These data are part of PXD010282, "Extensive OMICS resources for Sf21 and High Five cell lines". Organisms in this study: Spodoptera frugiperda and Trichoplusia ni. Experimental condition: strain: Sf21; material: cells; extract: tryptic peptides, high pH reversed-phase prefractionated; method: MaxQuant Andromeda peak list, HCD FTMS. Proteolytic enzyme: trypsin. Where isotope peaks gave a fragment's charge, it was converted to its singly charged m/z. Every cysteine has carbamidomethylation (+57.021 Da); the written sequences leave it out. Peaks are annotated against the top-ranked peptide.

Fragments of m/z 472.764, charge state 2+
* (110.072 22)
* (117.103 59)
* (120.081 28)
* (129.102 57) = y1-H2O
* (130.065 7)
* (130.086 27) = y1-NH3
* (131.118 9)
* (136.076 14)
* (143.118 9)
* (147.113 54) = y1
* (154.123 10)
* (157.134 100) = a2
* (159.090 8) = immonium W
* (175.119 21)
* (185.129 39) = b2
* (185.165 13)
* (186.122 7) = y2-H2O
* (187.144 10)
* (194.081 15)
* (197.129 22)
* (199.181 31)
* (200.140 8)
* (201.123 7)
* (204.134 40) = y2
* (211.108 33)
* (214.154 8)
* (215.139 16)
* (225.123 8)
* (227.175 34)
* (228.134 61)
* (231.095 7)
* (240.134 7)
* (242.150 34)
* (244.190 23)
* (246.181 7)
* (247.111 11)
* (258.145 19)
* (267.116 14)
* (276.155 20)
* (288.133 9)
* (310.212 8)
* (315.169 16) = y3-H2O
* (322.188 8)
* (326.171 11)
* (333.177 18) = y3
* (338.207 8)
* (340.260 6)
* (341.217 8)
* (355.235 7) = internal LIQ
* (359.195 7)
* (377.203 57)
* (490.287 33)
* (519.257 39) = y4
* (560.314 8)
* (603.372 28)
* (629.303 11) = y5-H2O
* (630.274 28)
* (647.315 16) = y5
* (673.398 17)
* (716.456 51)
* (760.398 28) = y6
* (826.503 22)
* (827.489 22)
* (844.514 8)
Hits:
#1 ALIQWEGK (confidence 99%)
PTMs: none | Formula: C44H69N11O12 | Theoretical neutral mass: 943.5127 Da | Matched intensity: 34% | Bond coverage: 6 of 7 | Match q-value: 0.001 | Observed mass: 943.513 Da | Order taken from the database: A1-L2